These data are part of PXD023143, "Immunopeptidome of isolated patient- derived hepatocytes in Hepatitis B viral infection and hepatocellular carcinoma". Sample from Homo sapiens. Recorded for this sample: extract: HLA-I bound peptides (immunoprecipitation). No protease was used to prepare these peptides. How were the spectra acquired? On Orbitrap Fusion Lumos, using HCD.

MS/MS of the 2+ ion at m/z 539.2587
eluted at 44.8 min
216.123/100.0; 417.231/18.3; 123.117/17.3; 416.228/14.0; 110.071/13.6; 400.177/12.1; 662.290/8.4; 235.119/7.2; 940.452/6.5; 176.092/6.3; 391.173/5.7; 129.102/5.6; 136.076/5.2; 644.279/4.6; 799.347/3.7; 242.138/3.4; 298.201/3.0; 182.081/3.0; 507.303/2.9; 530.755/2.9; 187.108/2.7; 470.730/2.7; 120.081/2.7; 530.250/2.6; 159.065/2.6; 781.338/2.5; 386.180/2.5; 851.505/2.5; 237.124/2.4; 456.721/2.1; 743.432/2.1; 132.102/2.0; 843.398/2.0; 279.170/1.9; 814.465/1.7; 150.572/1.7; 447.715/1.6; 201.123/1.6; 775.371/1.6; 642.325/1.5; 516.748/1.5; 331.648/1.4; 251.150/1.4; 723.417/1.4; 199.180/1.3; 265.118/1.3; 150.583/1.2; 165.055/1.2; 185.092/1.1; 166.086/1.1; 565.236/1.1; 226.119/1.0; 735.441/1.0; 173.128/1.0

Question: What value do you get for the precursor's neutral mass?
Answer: 1076.503 Da; that is (m/z − 1.00728) times 2.

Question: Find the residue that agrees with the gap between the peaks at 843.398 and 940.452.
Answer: The interval measures 97.054 and matches proline (P), residue mass 97.053.

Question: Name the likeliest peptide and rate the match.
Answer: HPSNPEHLF [99%]

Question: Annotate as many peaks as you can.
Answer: 416.228: y3; 110.071: imm. H; 400.177: b7(2+); 662.290: b6; 235.119: b2; 940.452: y8; 391.173: b7-H2O(2+); 644.279: b6-H2O; 799.347: b7; 530.755: precursor-H2O(2+) 13C; 470.730: y8(2+); 120.081: imm. F; 530.250: precursor-H2O(2+); 781.338: b7-H2O; 456.721: b8(2+); 843.398: y7; 279.170: y2; 447.715: b8-H2O(2+); 642.325: y5; 331.648: b6(2+); 166.086: y1

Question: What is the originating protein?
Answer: Nucleoporin Nup43 (NUP43, Q8NFH3), residues 270 to 278.